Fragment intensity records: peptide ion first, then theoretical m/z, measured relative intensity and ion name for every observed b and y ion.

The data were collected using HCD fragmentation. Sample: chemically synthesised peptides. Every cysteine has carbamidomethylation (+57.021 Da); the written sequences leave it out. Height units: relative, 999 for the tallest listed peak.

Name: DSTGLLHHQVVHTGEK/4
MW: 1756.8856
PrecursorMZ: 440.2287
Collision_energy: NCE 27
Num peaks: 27
147.113 96 y1
203.066 259 b2
286.145 38 y5++
333.177 42 y3
335.680 41 y6++
345.517 48 y9+++
385.214 356 y7++
391.204 74 y10+++
428.898 114 y11+++
434.225 152 y4
449.243 46 y8++
466.593 189 y12+++
485.600 999 y13+++
495.244 562 b9++
517.773 267 y9++
519.283 884 y14+++
548.294 71 y15+++
571.283 168 y5
586.302 298 y10++
587.304 56 b6
642.844 296 y11++
670.352 141 y6
699.386 93 y12++
727.897 276 y13++
769.420 79 y7
897.479 48 y8
1034.538 62 y9

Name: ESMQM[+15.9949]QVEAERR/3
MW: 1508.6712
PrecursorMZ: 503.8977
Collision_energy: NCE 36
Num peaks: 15
166.114 258 y2++
175.119 882 y1
217.082 233 b2
266.154 511 y4++
330.675 443 y5++
331.220 652 y2
380.209 648 y6++
444.238 975 y7++
517.756 999 y8++
531.300 316 y4
581.785 697 y9++
647.306 336 y10++
660.342 203 y5
690.822 89 y11++
759.411 171 y6

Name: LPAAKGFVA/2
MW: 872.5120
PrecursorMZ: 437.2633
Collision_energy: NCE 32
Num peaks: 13
189.123 92 y2
211.144 82 b2
282.181 19 b3
336.192 179 y3
343.205 12 b7++
380.721 999 y8++
521.308 85 y5
538.335 13 b6
592.345 214 y6
663.382 400 y7
685.403 45 b7
760.435 225 y8
784.472 24 b8

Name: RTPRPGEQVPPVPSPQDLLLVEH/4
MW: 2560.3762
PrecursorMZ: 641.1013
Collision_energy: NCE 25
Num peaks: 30
156.077 47 y1
285.119 34 y2
341.189 23 b9+++
373.540 83 b10+++
384.188 38 y3
405.891 17 b11+++
461.746 31 b8++
497.272 59 y4
511.281 266 b9++
532.293 335 y9++
559.807 13 b10++
575.313 5 b16+++
575.809 15 y10++
608.333 23 b11++
610.356 50 y5
613.655 6 b17+++
624.335 178 y11++
657.867 999 b12++
706.394 4 b13++
723.440 24 y6
749.910 280 b14++
838.467 63 y7
919.979 17 b17++
966.525 23 y8
976.521 10 b18++
1033.063 6 b19++
1063.578 87 y9
1150.610 23 y10
1152.621 5 y21++
1247.663 58 y11

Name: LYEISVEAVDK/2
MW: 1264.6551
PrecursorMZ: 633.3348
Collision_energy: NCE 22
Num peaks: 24
147.113 19 y1
262.140 94 y2
277.155 880 b2
330.682 1 y6++
361.208 35 y3
374.198 17 y7++
406.197 673 b3
430.740 6 y8++
432.245 84 y4
495.261 55 y9++
519.281 172 b4
561.288 157 y5
576.793 118 y10++
606.313 52 b5
660.356 169 y6
705.382 17 b6
747.388 758 y7
834.424 12 b7
860.472 497 y8
905.461 12 b8
989.515 999 y9
1004.530 12 b9
1119.557 6 b10
1152.578 109 y10